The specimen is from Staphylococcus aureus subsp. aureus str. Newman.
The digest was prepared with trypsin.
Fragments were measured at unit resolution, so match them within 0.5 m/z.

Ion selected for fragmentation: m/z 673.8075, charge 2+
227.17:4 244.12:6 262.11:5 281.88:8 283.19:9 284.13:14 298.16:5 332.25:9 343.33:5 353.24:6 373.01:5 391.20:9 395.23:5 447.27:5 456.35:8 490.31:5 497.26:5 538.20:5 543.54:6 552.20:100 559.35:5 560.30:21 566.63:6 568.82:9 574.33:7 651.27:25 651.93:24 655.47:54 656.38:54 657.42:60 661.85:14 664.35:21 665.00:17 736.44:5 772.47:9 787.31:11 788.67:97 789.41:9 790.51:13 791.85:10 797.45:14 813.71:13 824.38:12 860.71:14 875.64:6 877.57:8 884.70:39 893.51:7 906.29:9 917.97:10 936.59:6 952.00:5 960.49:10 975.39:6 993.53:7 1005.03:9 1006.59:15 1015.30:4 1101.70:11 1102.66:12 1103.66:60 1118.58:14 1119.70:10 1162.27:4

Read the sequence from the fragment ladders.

For the precursor at m/z 673.8075 in charge state 2+, the neutral mass is 1345.600 Da.

y series | from C-terminus | start H2O + H+ (19.018):
y? 332.25: +313.23 = an open gap
y? 447.27: +115.02 = D
y? 560.30: +113.03 = L/I
y? 877.57: +317.27 = a gap (could be M + W, in either order)
y? 1006.59: +129.02 = E
y? 1103.66: +97.07 = P
Final y -> MH+: 242.95 = a gap (could be D + K/Q, or E + N, or G + W, or R + S, in either order)

b ladder, read from the N-terminal end, beginning with a proton (1.007):
b2 244.12: +243.11 = a gap (could be D + K/Q, or E + N, or G + W, or R + S, in either order)
b? 656.38: +412.26 = an open gap
b? 787.31: +130.93 = M

b 656.38 plus y 877.57 differs from the neutral mass plus two protons by 186.34 = W

Result: [243.11 Da]PEWMLD[313.23 Da], incomplete where a mass is shown. L = Leu or Ile.

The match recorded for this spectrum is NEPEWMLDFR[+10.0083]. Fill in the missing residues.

243.11 Da is NE, whose residues add up to 243.086.
313.23 Da is FR[+10.0083], whose residues add up to 313.178.
Peptide mass: 1345.600 Da (calculated).

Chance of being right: 99%
Fragment matches:
y2	332.25
y3	447.27
y4	560.30
y6	877.57
y7	1006.59
y8	1103.66
y8++	552.20
b2	244.12
b5	656.38
b6	787.31
b2-NH3	227.17
p-H2O++	665.00